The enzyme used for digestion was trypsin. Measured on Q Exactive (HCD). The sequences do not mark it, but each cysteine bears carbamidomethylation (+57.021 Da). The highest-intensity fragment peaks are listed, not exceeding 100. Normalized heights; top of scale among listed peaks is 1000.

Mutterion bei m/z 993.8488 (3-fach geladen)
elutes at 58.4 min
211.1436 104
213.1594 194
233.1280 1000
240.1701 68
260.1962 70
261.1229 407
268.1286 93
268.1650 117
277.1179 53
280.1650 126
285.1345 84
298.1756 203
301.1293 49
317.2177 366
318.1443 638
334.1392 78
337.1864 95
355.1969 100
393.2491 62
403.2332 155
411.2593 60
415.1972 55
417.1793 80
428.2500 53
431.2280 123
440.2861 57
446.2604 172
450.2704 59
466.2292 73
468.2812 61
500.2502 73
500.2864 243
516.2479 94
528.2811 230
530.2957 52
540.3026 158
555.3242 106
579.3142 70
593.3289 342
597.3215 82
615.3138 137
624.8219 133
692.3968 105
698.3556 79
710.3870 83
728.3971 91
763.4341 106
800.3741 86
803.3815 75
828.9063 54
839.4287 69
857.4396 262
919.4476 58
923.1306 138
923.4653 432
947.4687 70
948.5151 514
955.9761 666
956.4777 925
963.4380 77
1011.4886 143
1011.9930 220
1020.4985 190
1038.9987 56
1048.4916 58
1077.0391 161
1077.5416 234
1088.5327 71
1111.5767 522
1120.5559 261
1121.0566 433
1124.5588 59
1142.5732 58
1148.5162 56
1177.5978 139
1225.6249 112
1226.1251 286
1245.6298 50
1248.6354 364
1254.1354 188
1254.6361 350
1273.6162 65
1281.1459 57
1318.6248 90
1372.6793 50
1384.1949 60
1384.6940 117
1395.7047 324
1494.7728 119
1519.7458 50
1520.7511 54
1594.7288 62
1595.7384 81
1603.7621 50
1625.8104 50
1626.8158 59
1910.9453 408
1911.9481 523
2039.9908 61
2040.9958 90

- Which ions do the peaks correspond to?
  y2 260.1962
y3 317.2177
y4 446.2604
y5 593.3289
y6 692.3968
y7 763.4341
y9 948.5151
y10 1111.5767
y11 1248.6354
y11^2+ 624.8219
y12 1395.7047
y12^2+ 698.3556
y13 1494.7728
y14 1625.8104
y17 1910.9453
y17^2+ 955.9761
y18 2039.9908
y18^2+ 1020.4985
y19^2+ 1077.0391
y20^2+ 1120.5559
y22^2+ 1225.6249
y23^2+ 1254.1354
y25^2+ 1384.1949
y25^3+ 923.1306
b2 213.1594
b5 530.2957
y4-H2O 428.2500
y17-NH3^2+ 947.4687
y18-H2O^2+ 1011.4886
y18-NH3^2+ 1011.9930
y23-NH3^2+ 1245.6298
int. GPL 268.1650
int. PLS-H2O 280.1650
int. PLS 298.1756
int. PYG 318.1443
int. FEG 334.1392
int. GPLS 355.1969
int. PLSL 411.2593
int. PYGP 415.1972
int. PSTM 417.1793
int. YGPL 431.2280
int. PSTMV 516.2479
int. PYGPL 528.2811
int. PLSLE 540.3026
int. PYGPLS 615.3138
y25^3+ iso1 923.4653
y17^2+ iso1 956.4777
y19^2+ iso1 1077.5416
y20^2+ iso1 1121.0566
y22^2+ iso1 1226.1251
y23^2+ iso1 1254.6361
y25^2+ iso1 1384.6940
y14 iso1 1626.8158
y17 iso1 1911.9481
y18 iso1 2040.9958

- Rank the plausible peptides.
  IVPYGPLSLEPSTMVFHYGQAVFEGLK (99%)